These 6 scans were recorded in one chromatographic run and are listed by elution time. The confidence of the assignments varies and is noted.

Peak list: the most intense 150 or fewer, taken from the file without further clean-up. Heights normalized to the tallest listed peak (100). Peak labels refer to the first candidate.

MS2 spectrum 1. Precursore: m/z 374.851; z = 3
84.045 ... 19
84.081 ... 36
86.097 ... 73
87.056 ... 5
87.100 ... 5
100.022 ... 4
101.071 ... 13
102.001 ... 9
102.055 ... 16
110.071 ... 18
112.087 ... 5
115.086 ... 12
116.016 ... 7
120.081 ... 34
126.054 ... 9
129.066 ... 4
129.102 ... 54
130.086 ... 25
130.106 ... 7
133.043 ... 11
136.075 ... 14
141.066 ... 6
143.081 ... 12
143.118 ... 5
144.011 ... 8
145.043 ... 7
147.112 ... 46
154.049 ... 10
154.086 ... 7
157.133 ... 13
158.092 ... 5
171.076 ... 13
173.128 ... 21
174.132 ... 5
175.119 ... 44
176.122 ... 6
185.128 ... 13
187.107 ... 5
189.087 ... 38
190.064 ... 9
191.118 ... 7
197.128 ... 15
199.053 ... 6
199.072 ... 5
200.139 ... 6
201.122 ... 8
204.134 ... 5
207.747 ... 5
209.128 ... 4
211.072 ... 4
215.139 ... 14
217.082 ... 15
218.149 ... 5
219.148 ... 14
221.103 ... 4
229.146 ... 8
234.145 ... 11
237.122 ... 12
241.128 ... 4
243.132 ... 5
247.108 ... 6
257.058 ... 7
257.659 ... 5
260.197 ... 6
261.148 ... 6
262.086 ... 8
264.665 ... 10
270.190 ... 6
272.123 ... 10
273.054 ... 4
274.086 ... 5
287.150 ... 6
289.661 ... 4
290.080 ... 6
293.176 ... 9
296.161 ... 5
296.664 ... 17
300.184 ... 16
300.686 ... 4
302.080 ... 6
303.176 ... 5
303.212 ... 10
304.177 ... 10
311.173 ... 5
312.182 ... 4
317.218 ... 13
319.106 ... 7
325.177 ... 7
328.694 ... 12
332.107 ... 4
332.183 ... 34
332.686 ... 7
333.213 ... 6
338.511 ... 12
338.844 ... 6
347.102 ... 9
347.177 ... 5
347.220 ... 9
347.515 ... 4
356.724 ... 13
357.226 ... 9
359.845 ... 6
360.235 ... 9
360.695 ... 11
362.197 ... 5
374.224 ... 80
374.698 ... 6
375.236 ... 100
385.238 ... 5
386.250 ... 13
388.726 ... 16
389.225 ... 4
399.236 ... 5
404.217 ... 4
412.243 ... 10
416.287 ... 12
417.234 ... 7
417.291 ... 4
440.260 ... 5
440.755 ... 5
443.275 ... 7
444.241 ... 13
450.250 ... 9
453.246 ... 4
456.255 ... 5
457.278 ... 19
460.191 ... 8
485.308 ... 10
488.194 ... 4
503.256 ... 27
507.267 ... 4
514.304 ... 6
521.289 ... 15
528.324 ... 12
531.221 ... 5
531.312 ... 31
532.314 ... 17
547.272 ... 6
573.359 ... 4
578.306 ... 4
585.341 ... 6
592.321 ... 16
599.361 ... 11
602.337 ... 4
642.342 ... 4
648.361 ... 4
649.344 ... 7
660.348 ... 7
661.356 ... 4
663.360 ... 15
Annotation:
175.12  y1 +R
303.21  y2 +K
450.25  y3 +M[+15.9949]
521.29  y4 +A
261.15  y4(2+)
592.32  y5 +A
296.66  y5(2+)
663.36  y6 +A
332.18  y6(2+)
388.73  y7(2+) +L
453.25  y8(2+) +E
347.10  b2 +[+57.0215]-C[+57.0215]E
460.19  b3 +L
531.22  b4 +A
158.09  y1-17
386.25  y3-64
229.15  y4-64(2+)
528.32  y5-64
264.67  y5-64(2+)
599.36  y6-64
300.18  y6-64(2+)
356.72  y7-64(2+)
444.24  y8-18(2+)
190.06  a1
319.11  a2
347.18  internal AM[+15.9949]K
84.05  imm(E-18)
84.08  imm(K-17)
86.10  imm(L/I)
102.06  imm(E)
112.09  imm(R-17)
133.04  imm(C(cam))
87.10  imm(L/I)+i
176.12  y1+i
300.69  y6-64(2+)+i
332.69  y6(2+)+i
357.23  y7-64(2+)+i
389.23  y7(2+)+i
Best match: [+57.0215]-C[+57.0215]ELAAAM[+15.9949]KR - 0.35 or C[+57.0215]E[+57.0215]LAAAM[+15.9949]KR - 0.35 or other - 0.30
Same sequence; the site is what is uncertain.

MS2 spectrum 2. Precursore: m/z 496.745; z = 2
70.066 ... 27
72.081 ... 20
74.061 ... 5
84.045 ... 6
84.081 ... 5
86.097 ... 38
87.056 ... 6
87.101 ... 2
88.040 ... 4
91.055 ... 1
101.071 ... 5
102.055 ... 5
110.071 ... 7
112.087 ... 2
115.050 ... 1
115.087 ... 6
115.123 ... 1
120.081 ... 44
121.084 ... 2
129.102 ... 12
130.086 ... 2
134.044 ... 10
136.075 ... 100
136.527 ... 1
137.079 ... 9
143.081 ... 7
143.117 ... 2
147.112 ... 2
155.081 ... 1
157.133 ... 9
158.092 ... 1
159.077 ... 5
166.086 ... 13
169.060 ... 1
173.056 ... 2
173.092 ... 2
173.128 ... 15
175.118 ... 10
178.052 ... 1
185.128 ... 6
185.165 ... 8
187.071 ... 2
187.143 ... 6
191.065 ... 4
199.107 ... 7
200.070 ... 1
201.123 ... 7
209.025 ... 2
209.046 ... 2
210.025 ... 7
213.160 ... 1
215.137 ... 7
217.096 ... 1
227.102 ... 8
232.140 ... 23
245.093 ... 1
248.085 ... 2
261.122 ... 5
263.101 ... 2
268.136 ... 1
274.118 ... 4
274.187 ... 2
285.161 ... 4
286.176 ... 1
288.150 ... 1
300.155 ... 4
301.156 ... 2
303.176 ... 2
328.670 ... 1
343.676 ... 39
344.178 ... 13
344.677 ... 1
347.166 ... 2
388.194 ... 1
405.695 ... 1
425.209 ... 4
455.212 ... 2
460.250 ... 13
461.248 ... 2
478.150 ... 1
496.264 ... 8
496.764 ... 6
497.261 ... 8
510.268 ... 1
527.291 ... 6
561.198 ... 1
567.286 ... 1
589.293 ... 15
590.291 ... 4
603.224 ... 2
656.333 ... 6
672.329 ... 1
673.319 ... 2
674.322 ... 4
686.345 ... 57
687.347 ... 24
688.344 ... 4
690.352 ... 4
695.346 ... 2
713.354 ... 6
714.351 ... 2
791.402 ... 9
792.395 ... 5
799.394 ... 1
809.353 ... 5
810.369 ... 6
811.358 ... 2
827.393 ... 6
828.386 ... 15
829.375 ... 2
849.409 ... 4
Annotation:
175.12  y1 +R
232.14  y2 +G
347.17  y3 +D
460.25  y4 +L
589.29  y5 +E
686.35  y6 +P
343.68  y6(2+)
849.41  y7 +Y
425.21  y7(2+)
143.08  b2 +AA
158.09  y1-17
115.09  a2
173.06  internal DG
199.11  internal PE-28
227.10  internal PE
261.12  internal YP
455.21  internal PELD
70.07  imm(P)
84.05  imm(E-18)
86.10  imm(L/I)
88.04  imm(D)
102.06  imm(E)
112.09  imm(R-17)
136.08  imm(Y)
87.10  imm(L/I)+i
137.08  imm(Y)+i
344.18  y6(2+)+i
344.68  y6(2+)+2i
590.29  y5+i
687.35  y6+i
688.34  y6+2i
Best match: AAYPELDGR picked at isotope +1 - 0.90

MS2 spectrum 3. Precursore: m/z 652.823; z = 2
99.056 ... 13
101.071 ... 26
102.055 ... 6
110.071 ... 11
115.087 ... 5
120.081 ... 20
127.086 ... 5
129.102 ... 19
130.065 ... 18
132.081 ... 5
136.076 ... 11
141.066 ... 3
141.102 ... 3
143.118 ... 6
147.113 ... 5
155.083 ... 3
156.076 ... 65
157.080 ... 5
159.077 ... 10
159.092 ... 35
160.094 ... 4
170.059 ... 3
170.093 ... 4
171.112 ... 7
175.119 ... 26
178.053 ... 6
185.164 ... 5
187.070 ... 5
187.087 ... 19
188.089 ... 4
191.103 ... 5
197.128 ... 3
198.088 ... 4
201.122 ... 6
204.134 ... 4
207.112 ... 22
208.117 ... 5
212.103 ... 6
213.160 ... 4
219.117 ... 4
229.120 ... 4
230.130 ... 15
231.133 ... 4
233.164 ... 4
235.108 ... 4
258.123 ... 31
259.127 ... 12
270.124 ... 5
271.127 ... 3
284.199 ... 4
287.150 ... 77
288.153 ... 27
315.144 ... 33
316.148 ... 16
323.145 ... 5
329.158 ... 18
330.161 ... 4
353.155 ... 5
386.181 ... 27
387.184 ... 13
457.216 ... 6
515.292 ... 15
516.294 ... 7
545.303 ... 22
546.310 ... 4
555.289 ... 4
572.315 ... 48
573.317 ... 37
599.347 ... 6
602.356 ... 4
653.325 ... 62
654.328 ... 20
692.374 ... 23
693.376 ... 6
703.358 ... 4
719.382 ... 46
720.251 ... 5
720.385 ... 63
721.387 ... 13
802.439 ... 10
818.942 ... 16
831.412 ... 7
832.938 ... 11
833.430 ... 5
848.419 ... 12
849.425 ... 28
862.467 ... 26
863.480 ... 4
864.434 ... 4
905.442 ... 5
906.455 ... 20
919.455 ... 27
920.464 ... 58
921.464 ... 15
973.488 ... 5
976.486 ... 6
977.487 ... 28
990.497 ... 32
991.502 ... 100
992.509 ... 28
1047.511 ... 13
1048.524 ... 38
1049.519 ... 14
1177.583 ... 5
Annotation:
175.12  y1 +R
515.29  y5
572.32  y6 +G
719.38  y7 +F
848.42  y8 +E
919.46  y9 +A
990.50  y10 +A
315.14  b2 +[+57.0215]-AW
386.18  b3 +A
457.22  b4 +A
555.29  y6-17
101.07  a1
287.15  a2
329.16  internal WAA
102.06  imm(E)
120.08  imm(F)
159.09  imm(W)
160.09  imm(W)+i
288.15  a2+i
316.15  b2+i
330.16  internal WAA+i
387.18  b3+i
516.29  y5+i
573.32  y6+i
Best match: [+57.0215]-AWAAEFGPSGVR - 0.70 or other - 0.30

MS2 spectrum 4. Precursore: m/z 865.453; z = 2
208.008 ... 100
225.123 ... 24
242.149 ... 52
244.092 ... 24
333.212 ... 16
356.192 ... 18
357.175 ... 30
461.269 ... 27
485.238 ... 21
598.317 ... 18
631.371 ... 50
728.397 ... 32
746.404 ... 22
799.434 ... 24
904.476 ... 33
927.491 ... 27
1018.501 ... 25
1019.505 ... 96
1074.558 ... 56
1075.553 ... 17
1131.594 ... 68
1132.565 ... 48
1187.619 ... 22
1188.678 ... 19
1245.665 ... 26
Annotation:
333.21  y3 +SVK
461.27  y5 +GA
631.37  y7 +GL
746.40  y8 +N[+0.9840]
904.48  y10 +AS
1019.51  y11 +D
1132.57  y12 +L
1245.67  y13 +L
242.15  b2 +LQ
356.19  b3 +N
485.24  b4 +E
598.32  b5 +L
728.40  y8-18
225.12  b2-17
244.09  internal NE
357.18  internal NEL
Best match: LQNELLDASN[+0.9840]GLGASVK - 0.99

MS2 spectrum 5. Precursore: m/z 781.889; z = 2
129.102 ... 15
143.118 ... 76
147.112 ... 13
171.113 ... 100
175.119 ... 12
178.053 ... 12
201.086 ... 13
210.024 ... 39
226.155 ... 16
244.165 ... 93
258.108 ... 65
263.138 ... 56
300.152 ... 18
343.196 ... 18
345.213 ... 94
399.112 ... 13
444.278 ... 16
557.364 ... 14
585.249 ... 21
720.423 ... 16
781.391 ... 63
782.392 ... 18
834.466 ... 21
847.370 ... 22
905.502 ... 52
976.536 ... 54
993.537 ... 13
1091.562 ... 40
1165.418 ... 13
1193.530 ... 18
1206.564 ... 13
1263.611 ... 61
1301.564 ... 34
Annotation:
147.11  y1 +K
244.17  y2 +P
345.21  y3 +T
444.28  y4 +V
557.36  y5 +L
720.42  y6 +Y
834.47  y7 +N
905.50  y8 +A
976.54  y9 +A
1091.56  y10 +D
1263.61  y12 +GD
171.11  b2 +VA
300.15  b3 +E
129.10  y1-18
226.16  y2-18
143.12  a2
201.09  internal AE
258.11  internal AEG
Best match: VAEGDDAANYLVTPK - 0.99

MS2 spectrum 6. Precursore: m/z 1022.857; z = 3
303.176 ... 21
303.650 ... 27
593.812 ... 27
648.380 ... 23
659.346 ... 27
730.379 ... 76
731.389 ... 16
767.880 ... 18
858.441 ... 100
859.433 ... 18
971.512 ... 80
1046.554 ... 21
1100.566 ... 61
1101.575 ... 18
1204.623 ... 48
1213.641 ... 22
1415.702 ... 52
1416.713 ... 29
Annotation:
303.18  y2 +QR
659.35  y5 +NEI
730.38  y6 +A
858.44  y7 +Q
971.51  y8 +I
1100.57  y9 +E
1213.64  y10 +L
1415.70  y12 +SD
648.38  b5
1046.55  b9
1204.62  b11 +GT
593.81  b11-18(2+)
767.88  b14-18(2+)
731.39  y6+i
1101.58  y9+i
1416.71  y12+i
Best match: [+57.0215]-VLIHQPATEGTYGQVSDLEIQANEIQR - 0.25 or VLIH[+57.0215]QPATEGTYGQVSDLEIQANEIQR - 0.15 or other - 0.60
Same sequence; the site is what is uncertain.

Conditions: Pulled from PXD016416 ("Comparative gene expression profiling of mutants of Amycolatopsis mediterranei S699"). The sample was prepared from Amycolatopsis mediterranei S699. Sample details: material: cells. Proteolysis: trypsin. Note that the instrument was Q Exactive.